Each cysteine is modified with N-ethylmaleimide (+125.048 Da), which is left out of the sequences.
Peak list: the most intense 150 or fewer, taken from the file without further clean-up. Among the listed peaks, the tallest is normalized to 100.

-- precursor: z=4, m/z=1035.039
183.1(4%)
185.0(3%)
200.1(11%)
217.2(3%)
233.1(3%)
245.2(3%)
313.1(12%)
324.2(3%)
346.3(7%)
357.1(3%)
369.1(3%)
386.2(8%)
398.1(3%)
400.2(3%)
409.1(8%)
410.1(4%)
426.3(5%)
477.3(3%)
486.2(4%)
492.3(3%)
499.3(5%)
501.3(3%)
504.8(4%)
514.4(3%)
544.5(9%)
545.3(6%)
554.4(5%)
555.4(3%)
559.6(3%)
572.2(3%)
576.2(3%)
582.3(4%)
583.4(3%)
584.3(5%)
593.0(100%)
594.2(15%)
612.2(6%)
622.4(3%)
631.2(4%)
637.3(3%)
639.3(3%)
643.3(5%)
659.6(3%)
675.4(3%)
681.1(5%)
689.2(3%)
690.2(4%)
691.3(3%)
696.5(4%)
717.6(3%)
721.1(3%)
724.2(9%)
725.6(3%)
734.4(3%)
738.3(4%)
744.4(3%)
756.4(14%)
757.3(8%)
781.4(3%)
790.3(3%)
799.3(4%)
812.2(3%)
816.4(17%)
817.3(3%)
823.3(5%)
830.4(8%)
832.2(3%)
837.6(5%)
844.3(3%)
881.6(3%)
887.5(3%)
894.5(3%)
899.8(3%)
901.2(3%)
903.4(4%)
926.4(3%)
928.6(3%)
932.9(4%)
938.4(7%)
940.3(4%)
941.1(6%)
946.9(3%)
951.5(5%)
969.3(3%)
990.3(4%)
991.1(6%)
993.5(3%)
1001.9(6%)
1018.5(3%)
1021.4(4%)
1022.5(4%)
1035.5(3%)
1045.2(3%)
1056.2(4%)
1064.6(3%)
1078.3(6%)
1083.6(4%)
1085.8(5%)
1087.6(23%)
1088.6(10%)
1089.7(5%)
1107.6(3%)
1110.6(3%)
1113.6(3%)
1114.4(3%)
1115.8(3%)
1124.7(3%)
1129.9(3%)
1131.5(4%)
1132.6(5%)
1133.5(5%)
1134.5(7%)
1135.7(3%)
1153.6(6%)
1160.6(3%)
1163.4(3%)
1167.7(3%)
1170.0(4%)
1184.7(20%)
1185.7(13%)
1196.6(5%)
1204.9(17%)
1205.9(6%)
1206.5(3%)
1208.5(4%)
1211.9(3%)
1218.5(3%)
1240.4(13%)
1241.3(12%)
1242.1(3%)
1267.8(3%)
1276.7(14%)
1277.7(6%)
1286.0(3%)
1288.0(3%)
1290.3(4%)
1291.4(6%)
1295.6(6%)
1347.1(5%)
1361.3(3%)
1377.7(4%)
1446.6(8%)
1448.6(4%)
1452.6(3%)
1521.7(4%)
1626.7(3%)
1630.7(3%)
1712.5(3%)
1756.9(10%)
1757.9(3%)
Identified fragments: 183.1 b2-NH3; 200.1 b2; 313.1 b3; 426.3 b4; 492.3 y4; 544.5 y10^2+; 593.0 y11^2+; 756.4 y20^3+ or y14-H2O^2+; 816.4 b8 or y7; 887.5 b9; 903.4 y8; 1087.6 y10; 1088.6 y10 isotope; 1131.5 b11; 1184.7 y11; 1185.7 y11 isotope; 1204.9 y22^2+; 1218.5 b12; 1240.4 y23^2+ or b24^2+; 1446.6 b14
Top candidate: AQLLGEGFADESLDLVAAALFLHPEPFTPPSSPQVGFLR
Assignment confidence: good
Chemical formula: C192H290N46O56
Calculated monoisotopic mass: 4136.1259 Da
Bond coverage: 12 of 38
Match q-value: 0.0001
From protein: Nucleolar protein 6 (NOL6, Q9H6R4)
Protein positions: 864-902
Organism: Homo sapiens
Residues the ladder does not order: A1-Q2, G5-A9, D10-E11, L13-D14, L15-A17, A18-T28, P30-S31, S32-V35, G36-R39

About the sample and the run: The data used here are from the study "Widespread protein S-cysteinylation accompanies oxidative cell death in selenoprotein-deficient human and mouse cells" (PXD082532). Species in the dataset: Homo sapiens and Mus musculus. Sample details: extract: in-gel tryptic digest. The peptides come from proteins digested with trypsin. Instrument: Orbitrap Fusion Lumos, HCD. Fragment m/z values are accurate only to about 0.5.